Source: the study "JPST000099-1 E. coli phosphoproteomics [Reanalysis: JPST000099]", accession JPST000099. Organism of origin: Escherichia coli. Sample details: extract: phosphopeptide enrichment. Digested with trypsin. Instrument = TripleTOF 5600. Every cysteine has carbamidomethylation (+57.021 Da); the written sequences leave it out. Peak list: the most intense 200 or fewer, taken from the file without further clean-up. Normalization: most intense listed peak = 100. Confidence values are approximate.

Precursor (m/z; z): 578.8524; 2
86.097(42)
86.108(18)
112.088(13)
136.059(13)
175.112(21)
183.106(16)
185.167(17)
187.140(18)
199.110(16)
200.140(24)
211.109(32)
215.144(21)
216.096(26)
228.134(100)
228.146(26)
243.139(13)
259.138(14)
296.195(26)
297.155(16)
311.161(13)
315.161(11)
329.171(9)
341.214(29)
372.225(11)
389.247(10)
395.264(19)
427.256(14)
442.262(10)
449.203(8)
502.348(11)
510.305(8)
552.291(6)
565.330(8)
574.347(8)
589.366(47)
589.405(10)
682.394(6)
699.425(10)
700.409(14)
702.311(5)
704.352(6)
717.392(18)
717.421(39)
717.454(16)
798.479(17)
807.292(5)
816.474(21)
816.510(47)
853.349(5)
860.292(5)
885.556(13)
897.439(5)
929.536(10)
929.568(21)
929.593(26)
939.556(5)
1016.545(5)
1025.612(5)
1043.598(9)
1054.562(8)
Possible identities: {"LNLVQSIITR": "near certain"}
Modified residues: none | Monoisotopic mass: 1155.6976 Da | Share of listed intensity explained: 49% | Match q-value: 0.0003 | Protein's organism: Escherichia coli
Ions assigned: 389.247 y3 +ITR | 589.366 y5 +SI | 717.421 y6 +Q | 816.510 y7 +V | 929.568 y8 +L | 1043.598 y9 +N | 228.134 b2 +LN | 341.214 b3 +L | 259.138 y2-NH3 | 372.225 y3-NH3 | 699.425 y6-H2O | 700.409 y6-NH3 | 798.479 y7-H2O | 1025.612 y9-H2O | 211.109 b2-NH3 | 200.140 a2 | 216.096 internal QS | 442.262 internal QSII | 86.097 imm. L/I